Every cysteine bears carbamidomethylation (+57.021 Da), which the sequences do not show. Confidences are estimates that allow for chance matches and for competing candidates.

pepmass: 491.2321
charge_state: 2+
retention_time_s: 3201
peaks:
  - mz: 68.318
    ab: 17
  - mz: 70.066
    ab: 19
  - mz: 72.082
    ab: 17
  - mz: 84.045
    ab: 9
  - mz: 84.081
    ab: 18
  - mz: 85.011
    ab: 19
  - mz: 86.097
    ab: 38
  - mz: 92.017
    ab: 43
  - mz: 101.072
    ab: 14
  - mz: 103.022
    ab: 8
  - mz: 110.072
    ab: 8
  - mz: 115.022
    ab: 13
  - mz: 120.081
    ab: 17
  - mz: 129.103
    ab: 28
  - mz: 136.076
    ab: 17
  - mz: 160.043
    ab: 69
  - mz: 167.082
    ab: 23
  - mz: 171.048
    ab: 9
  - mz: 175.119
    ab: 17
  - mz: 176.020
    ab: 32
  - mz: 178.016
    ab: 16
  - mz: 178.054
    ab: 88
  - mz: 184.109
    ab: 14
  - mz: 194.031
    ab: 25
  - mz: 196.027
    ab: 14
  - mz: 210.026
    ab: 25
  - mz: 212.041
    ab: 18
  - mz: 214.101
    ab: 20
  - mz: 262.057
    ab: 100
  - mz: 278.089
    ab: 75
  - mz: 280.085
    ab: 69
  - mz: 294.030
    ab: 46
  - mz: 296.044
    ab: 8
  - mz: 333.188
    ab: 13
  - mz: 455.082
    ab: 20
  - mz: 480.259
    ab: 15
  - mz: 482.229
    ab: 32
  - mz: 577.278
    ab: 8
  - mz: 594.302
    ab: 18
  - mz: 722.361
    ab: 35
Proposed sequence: QMGANFTGR (0.99)
PTMs: none; Molecular formula: C40H64N14O13S; Calculated mass: 980.4498 Da; Precursor error: -0.2 ppm; Bond coverage: 5 of 8; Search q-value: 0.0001; Measured neutral mass: 980.450 Da
Matched peaks: y1 = 175.119, y3 = 333.188, y4 = 480.259, y5 = 594.302, y7 = 722.361, y5-NH3 = 577.278, a1 = 101.072, parent-H2O^2 = 482.229, immonium Q-NH3 = 84.045, immonium F = 120.081

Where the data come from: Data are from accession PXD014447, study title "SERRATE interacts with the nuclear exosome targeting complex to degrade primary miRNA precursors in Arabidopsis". The sample under study is from Arabidopsis thaliana. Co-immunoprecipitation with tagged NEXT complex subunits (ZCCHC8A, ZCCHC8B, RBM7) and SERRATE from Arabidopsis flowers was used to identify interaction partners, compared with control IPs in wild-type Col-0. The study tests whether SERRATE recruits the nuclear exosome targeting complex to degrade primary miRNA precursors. Proteins were subjected to digestion with trypsin. Which instrument? Q Exactive.